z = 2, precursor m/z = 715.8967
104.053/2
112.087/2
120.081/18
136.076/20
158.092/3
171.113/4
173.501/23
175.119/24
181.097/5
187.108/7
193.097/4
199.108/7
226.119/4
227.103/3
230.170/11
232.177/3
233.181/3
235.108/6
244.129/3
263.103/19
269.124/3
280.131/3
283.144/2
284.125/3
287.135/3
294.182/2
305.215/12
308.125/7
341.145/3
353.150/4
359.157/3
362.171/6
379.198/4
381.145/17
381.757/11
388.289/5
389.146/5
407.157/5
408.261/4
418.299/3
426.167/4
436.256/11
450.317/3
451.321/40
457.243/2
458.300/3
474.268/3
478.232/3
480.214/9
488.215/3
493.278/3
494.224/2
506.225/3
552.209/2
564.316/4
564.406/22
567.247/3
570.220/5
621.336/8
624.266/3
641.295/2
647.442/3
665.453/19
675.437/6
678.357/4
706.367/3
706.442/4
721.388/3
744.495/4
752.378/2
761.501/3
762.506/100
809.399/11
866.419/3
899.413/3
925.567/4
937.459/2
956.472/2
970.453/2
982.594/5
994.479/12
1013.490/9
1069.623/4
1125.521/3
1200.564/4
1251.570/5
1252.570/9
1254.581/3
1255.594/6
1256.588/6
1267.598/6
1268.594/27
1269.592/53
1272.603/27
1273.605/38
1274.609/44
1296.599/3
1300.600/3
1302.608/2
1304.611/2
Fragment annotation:
| m/z | ion |
|---|---|
| 451.321 | y1+ +K[+304.2071] |
| 564.406 | y2+ +I |
| 665.453 | y3+ +T |
| 762.506 | y4+ +P |
| 925.567 | y5+ +Y |
| 982.594 | y6+ +G |
| 1069.623 | y7+ +S |
| 263.103 | b2+ +FD |
| 362.171 | b3+ +V |
| 506.225 | b5+ +SG |
| 647.442 | y3-H2O+ |
| 744.495 | y4-H2O+ |
| 488.215 | b5-H2O+ |
| 235.108 | a2+ |
| 478.232 | a5+ |
| 226.119 | int(VSG-H2O) |
| 244.129 | int(VSG) |
| 308.125 | int(SGY) |
| 359.157 | int(DVSG) |
| 120.081 | F immonium |
| 136.076 | Y immonium |
| 305.215 | tag ion |
Possible peptides:
- FDVSGYPTIK[+304.2071] (prob. 0.50)
- FDVSGYPTLK[+304.2071] (prob. 0.50)
These differ only by I and L, which have the same mass.
Measured neutral mass: 1429.779 Da

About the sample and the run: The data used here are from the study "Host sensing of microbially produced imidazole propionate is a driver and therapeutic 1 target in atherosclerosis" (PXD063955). Sample source (organism): Mus musculus. Proteolytic enzyme: trypsin. Setup: Orbitrap Fusion, HCD.